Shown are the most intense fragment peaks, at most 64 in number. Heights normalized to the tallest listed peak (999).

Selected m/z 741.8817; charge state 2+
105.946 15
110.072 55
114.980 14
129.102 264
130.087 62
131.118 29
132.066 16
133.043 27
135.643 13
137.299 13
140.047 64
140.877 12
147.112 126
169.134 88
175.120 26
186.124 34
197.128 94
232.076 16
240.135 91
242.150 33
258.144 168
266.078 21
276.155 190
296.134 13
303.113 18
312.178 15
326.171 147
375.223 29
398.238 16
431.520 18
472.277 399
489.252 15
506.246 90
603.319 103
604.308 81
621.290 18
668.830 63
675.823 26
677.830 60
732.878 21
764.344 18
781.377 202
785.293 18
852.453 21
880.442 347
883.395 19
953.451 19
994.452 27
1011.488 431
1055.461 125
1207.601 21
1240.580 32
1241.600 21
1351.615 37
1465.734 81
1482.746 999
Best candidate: KGLC(cam)ANHVMPVEK (99%)
Modifications: carbamidomethylation on C4
Chemical formula: C63H107N19O18S2
Monoisotopic mass: 1481.7483 Da
Precursor error: +0.4 ppm
Intensity explained: 83%
Cleavages seen: 8 of 12
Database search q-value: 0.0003
Measured neutral mass: 1481.749 Da
Assigned peaks:
105.946 15 n/a
110.072 55 immonium H
114.980 14 n/a
129.102 264 y1-H2O
130.087 62 y1-NH3
131.118 29 n/a
132.066 16 n/a
133.043 27 immonium C(cam)
135.643 13 n/a
137.299 13 n/a
140.047 64 n/a
140.877 12 n/a
147.112 126 y1
169.134 88 int. PV-CO
175.120 26 n/a
186.124 34 b2
197.128 94 int. PV
232.076 16 int. C(cam)A
240.135 91 n/a
242.150 33 n/a
258.144 168 y2-H2O
266.078 21 n/a
276.155 190 y2
296.134 13 n/a
303.113 18 n/a
312.178 15 n/a
326.171 147 int. PVE
375.223 29 y3
398.238 16 n/a
431.520 18 n/a
472.277 399 y4
489.252 15 n/a
506.246 90 b9++
603.319 103 y5
604.308 81 b11++
621.290 18 n/a
668.830 63 b12++
675.823 26 n/a
677.830 60 y12++
732.878 21 prec-H2O++
764.344 18 b7-NH3
781.377 202 b7
785.293 18 n/a
852.453 21 a8
880.442 347 b8
883.395 19 n/a
953.451 19 n/a
994.452 27 b9-NH3
1011.488 431 b9
1055.461 125 n/a
1207.601 21 b11
1240.580 32 n/a
1241.600 21 n/a
1351.615 37 n/a
1465.734 81 n/a
1482.746 999 prec

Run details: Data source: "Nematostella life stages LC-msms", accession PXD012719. Sample source (organism): Nematostella vectensis. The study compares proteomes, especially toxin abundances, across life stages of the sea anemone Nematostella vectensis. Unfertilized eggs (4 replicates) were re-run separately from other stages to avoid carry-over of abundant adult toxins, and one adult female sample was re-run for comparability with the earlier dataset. The digest was prepared with trypsin. The mass spectrometer used for acquisition was Q Exactive. Peaks come from MaxQuant's processed lists, in which most multiply charged fragments are given as 1+.